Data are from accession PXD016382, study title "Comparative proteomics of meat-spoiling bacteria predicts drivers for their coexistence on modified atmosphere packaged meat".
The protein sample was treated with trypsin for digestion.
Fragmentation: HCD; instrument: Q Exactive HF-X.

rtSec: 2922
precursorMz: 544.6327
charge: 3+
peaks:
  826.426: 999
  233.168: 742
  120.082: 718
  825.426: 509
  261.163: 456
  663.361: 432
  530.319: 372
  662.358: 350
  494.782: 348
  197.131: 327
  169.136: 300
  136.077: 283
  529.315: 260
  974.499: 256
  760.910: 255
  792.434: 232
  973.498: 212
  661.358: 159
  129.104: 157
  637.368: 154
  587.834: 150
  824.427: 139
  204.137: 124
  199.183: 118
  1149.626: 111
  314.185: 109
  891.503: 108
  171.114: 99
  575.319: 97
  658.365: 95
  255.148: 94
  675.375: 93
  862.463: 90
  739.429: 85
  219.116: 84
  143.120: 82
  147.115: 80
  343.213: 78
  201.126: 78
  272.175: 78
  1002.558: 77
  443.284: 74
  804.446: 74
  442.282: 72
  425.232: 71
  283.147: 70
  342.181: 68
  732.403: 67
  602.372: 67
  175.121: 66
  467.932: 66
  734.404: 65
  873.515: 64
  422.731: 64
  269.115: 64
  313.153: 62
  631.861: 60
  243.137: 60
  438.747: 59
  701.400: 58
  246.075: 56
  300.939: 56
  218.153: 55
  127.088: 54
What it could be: unidentified